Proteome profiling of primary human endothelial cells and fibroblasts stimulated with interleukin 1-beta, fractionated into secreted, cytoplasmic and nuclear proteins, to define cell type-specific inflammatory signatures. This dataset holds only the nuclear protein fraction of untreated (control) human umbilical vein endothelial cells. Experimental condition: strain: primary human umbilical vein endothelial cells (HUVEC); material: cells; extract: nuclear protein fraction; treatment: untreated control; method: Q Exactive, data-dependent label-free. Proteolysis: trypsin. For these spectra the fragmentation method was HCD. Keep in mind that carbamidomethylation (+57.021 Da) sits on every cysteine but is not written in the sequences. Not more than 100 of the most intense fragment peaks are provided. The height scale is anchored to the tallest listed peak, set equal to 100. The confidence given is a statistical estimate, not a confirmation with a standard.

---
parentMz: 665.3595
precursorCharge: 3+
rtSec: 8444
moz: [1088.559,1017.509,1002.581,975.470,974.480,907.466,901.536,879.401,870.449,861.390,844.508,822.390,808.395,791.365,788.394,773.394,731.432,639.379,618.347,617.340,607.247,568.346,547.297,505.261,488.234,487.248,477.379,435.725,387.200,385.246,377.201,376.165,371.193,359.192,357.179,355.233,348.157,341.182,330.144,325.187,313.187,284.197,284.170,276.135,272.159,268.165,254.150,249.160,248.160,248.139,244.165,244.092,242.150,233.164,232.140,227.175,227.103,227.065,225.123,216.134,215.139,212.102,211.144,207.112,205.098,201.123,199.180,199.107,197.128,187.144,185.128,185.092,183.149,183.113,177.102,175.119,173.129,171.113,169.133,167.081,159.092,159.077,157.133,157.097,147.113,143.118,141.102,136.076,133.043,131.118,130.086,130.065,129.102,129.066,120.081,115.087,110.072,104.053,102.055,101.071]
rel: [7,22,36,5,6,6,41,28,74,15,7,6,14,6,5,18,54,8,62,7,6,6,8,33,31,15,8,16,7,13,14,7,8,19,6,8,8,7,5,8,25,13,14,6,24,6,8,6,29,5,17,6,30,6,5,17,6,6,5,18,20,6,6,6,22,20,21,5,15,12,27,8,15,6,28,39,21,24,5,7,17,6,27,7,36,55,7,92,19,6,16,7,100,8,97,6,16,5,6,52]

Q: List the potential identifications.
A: SKCPSYVGITGILLQETK 99%

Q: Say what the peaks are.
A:
Q immonium	101.071
E immonium	102.055
y1-H2O	129.102
y1-NH3	130.086
C(cam) immonium	133.043
Y immonium	136.076
y1	147.113
b2-NH3	199.107
b2	216.134
y2	248.160
int GIT-H2O	254.150
int GIT	272.159
int GIL	284.197
int PSY-H2O	330.144
int PSY	348.157
int LLQ	355.233
y3-H2O	359.192
int LQE	371.193
b3	376.165
y3	377.201
int ITGI	385.246
y4-H2O	487.248
y4-NH3	488.234
y4	505.261
y5	618.347
y6	731.432
b7	822.390
y7	844.508
b8-H2O	861.390
b8	879.401
y8	901.536
b9-H2O	974.480
b9-NH3	975.470
y9	1002.581

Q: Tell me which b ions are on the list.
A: b2, b3, b7 and b8.

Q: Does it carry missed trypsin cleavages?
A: The chain stayed uncut after K2, which makes 1.

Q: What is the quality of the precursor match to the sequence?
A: Referenced to the computed m/z of 665.3591, the error is +0.6 ppm.